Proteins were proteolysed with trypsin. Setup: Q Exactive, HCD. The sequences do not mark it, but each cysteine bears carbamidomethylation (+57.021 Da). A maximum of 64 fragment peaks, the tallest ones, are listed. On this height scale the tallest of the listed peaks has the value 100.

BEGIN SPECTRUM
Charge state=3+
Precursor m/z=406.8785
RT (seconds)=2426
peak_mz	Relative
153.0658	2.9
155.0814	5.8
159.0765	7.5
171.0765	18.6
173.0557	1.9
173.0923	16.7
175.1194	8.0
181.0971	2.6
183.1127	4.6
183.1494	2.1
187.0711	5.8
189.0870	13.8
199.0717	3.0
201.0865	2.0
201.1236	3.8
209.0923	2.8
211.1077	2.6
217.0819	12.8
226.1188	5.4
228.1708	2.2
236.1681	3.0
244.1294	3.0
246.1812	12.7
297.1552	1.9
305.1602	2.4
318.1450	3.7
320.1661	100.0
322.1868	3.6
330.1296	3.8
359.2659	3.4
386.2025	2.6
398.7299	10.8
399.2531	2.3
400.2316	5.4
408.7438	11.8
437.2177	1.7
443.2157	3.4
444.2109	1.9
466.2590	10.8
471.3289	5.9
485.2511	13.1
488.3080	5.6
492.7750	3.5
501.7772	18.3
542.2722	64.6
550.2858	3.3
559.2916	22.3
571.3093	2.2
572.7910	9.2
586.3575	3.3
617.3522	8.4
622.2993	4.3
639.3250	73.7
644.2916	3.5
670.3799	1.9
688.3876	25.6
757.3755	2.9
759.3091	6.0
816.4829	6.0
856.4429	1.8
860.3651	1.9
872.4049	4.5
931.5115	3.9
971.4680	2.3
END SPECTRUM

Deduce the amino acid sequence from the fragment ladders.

The precursor's neutral mass is 1217.614 Da, given m/z 406.8785 and charge 3+.

y fragments, read from the C-terminus, starting with one water and one proton (19.018):
y2 246.1812: +227.1634 = a mass that would fit K + V
y3 359.2659: +113.0847 = L/I
y4 488.3080: +129.0421 = E
y5 617.3522: +129.0442 = E
y6 688.3876: +71.0354 = A
y7 816.4829: +128.0953 = K
y8 931.5115: +115.0286 = D
Taking the last y ion from MH+ leaves 287.11 = a mass that would fit T + W

The b series is read from the N-terminus and starts from a proton (1.007):
b2 217.0819: +216.0746 = a mass that would fit D + T, or E + S
b? 860.3651: +643.2832 = a stretch that the mass alone does not identify
From the final b ion to the full peptide (MH+, water subtracted): 340.25 = a stretch that the mass alone does not identify

Across the two ladders, b 217.0819 to the complement of y 931.5115: 71.03 = A

Result: <gap 216.0746>ADKAEEL<gap 227.1634>, incomplete where a mass is shown. L is written for L/I.

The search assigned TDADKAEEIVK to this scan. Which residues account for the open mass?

216.0746 Da is TD, whose residues add up to 216.075.
227.1634 Da is VK, whose residues add up to 227.163.
Peptide mass: 1217.614 Da (calculated).

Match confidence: 99%
Identified fragments: 189.0870 a2, 199.0717 b2-H2O, 217.0819 b2, 228.1708 y2-H2O, 246.1812 y2, 330.1296 internal AEE, 359.2659 y3, 386.2025 internal ADKA, 400.2316 y7-NH3++, 408.7438 y7++, 443.2157 internal AEEI, 444.2109 internal DKAE, 466.2590 y8++, 488.3080 y4, 492.7750 y9-H2O++, 501.7772 y9++, 550.2858 y10-H2O++, 559.2916 y10++, 617.3522 y5, 670.3799 y6-H2O, 688.3876 y6, 816.4829 y7, 860.3651 b8, 931.5115 y8